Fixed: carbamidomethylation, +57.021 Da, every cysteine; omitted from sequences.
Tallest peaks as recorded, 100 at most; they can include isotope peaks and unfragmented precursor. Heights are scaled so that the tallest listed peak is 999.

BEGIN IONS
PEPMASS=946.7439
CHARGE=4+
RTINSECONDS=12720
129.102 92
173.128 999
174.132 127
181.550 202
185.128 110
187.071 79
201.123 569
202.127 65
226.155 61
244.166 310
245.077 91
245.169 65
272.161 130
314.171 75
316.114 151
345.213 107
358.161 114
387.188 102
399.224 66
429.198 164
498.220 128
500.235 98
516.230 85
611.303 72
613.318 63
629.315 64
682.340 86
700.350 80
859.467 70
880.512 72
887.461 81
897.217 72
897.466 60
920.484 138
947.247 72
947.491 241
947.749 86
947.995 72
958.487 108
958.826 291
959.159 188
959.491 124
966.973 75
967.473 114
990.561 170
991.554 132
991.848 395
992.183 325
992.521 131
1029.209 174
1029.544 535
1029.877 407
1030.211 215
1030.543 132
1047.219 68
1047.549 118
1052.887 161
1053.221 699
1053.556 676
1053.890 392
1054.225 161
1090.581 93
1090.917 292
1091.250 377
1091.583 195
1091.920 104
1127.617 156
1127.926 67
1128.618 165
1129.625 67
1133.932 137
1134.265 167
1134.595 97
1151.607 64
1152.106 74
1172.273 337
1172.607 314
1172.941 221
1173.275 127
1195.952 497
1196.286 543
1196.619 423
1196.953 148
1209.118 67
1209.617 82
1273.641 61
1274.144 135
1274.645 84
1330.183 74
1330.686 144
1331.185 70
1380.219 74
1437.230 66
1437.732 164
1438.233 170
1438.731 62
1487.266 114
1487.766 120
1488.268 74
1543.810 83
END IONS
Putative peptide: SLADELALVDVLEDKLKGEMMDLQHGSLFLQTPK
Confidence in the match: 90%
Also possible: nothing close
Mods: none
Calculated monoisotopic mass: 3782.9474 Da
Error: -0.3 ppm
Bonds covered: 10 of 33
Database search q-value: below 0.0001
Protein: L-lactate dehydrogenase B chain (LDHB, P07195)
Residues: 44-77
Precursor neutral mass: 3782.946 Da
Ions assigned: 173.128 a2+ | 201.123 b2+ | 244.166 y2+ | 990.561 y9+ | 1128.618 y10+ isotope | 429.198 internal LADE | 1127.617 y10+ | 316.114 internal ADE | 272.161 b3+ | 498.220 b5-H2O+ | 174.132 a2+ isotope | 358.161 internal DEL | 345.213 y3+ | 387.188 b4+ | 129.102 y1-H2O+ | 682.340 b7-H2O+ | 516.230 b5+ | 700.350 b7+ | 314.171 internal ELA | 611.303 b6-H2O+ | 1129.625 y10+ 2nd isotope | 399.224 internal ALVD | 202.127 b2+ isotope | 245.169 y2+ isotope | 629.315 b6+ | 226.155 y2-H2O+

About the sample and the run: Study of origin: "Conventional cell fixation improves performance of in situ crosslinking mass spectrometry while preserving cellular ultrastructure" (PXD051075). The study's record names Escherichia coli and Homo sapiens. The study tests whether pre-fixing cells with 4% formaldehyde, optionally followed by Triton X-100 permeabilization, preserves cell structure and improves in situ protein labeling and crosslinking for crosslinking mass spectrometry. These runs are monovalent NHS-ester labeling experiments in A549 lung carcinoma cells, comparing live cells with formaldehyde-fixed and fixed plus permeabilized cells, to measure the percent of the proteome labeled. Cleaved with trypsin. The measurements used Orbitrap Eclipse as the mass spectrometer and HCD for fragmentation.